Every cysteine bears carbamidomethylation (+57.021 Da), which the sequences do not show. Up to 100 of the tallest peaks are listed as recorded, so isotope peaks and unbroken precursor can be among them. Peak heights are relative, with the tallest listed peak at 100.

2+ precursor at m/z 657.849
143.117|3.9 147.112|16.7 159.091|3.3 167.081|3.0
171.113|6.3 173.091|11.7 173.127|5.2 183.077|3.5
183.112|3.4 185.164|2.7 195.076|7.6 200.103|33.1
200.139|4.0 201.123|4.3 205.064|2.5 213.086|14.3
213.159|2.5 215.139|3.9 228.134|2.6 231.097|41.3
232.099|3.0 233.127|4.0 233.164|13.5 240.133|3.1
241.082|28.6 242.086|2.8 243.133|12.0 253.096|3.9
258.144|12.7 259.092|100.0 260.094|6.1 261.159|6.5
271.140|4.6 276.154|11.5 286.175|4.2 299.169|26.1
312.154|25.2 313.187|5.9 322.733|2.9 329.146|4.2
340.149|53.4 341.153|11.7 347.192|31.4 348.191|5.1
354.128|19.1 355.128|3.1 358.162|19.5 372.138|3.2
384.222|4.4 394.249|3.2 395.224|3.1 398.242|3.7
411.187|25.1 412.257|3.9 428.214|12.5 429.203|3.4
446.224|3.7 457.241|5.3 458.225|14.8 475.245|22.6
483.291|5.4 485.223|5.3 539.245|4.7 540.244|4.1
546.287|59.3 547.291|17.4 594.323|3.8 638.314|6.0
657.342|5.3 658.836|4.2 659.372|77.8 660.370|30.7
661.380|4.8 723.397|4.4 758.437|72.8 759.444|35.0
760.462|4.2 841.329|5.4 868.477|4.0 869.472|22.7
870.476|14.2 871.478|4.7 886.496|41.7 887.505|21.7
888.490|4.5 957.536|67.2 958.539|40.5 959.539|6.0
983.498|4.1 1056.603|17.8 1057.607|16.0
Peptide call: EEVAQVLAQAEK [almost certain, 99%]
Modified residues: none
Theoretical neutral mass: 1313.6827 Da
Share of listed intensity explained: 74%
Backbone bonds with an ion: 9 of 11
Protein match: VOC domain-containing protein (Bd3632, Q6MHB8)
Residues: 89-100
Species: Bdellovibrio bacteriovorus
Residues whose order the peaks leave open: V6-L7
Peak assignments:
143.12  int VA-28
147.11  y1
171.11  int VA
185.16  int VL-28
200.10  int AQ
200.14  int QV-28
213.16  int VL
228.13  int QV
231.10  a2
232.10  a2 iso1
241.08  b2-18
242.09  b2-18 iso1
258.14  y2-18
259.09  b2
260.09  b2 iso1
271.14  int AQA
276.15  y2
299.17  int VAQ
313.19  int LAQ
329.15  int QAE
340.15  b3-18
341.15  b3-18 iso1
347.19  y3
358.16  b3
384.22  int LAQA
398.24  int VAQV
411.19  b4-18
412.26  int AQVL
428.21  int EVAQ
457.24  y4-18
458.23  y4-17
475.25  y4
539.25  b5-18
546.29  y5
547.29  y5 iso1
638.31  b6-18
758.44  y7
759.44  y7 iso1
869.47  y8-17
870.48  y8-17 iso1
871.48  y8-17 iso2
886.50  y8
887.51  y8 iso1
957.54  y9
958.54  y9 iso1
959.54  y9 iso2
1056.60  y10
1057.61  y10 iso1

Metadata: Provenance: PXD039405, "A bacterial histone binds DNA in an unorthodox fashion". The proteins underwent trypsin digestion. Fragmentation type: HCD.